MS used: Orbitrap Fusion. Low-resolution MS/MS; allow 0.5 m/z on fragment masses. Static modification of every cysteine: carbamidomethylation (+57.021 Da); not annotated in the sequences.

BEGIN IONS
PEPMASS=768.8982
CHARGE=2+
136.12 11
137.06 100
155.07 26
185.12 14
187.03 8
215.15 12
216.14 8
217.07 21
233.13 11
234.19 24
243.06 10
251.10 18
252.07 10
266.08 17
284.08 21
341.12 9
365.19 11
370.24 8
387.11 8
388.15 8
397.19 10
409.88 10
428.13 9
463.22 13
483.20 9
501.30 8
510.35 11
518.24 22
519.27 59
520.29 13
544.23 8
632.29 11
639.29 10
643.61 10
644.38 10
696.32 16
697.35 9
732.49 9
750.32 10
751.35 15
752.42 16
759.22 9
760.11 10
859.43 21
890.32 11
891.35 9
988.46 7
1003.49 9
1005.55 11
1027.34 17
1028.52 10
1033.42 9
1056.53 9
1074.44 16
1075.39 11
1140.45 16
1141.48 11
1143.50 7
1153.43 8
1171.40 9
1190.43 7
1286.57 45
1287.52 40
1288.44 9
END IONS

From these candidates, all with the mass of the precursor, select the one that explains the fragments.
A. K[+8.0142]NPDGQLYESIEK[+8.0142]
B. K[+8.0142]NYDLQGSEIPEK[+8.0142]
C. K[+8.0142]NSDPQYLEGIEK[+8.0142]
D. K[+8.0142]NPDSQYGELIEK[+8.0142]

D, sequence K[+8.0142]NPDSQYGELIEK[+8.0142].

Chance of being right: 99%
What each peak is: y(1)-H2O (137.06), y(11) (1286.57), y(11)+i (1287.52), y(1) (155.07), y(7) (859.43), y(2) (284.08), b(2) (251.10), b(9) (1027.34), y(2)-H2O (266.08), y(6) (696.32), y(9) (1074.44), b(10) (1140.45), b(4) (463.22), y(4) (510.35), imm. Y (136.12), b(2)-H2O (233.13), b(10)+i (1141.48), y(9)+i (1075.39), y(3) (397.19), prec-H2O(2+) (760.11), b(9)+i (1028.52), y(5) (639.29), y(6)+i (697.35), y(9)-H2O (1056.53)